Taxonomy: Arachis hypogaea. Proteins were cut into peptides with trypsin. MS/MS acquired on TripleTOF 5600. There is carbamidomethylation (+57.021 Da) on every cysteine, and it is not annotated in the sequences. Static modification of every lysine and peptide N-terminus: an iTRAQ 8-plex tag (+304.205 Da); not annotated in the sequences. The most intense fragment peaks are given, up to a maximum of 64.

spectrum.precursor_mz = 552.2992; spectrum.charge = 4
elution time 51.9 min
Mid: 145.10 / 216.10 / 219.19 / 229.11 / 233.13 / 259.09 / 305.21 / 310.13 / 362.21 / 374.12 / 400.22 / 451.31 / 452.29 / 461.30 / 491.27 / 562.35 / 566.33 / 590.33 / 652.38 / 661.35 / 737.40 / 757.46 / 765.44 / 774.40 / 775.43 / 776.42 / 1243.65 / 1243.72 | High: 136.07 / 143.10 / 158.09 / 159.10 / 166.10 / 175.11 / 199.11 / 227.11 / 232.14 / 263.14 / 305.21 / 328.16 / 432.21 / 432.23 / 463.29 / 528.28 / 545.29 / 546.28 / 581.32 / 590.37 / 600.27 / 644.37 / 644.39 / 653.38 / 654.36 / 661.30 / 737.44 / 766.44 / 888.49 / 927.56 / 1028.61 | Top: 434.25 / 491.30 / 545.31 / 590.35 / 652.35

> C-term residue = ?
Arginine, i.e. R.

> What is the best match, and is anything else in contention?
  WVFPETNTGIIVLAEGR (confidence 99%)

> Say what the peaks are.
y1: 175.11
y2: 232.14
y4: 432.21
y5: 545.31
y6: 644.37
y7: 757.46
y9: 927.56
y10: 1028.61
y12: 1243.72
b1: 491.30
b2: 590.35
b3: 737.44
y1-17: 158.09
y5-17: 528.28
a1: 463.29
a2: 562.35
internal-PETNTG: 600.27
whole tag: 305.21
Probably co-isolated: EFALLLDEELR (3+, m/z 551.30): y4 546.28, b2 581.32, b3 652.35, b4 765.44, y6 774.40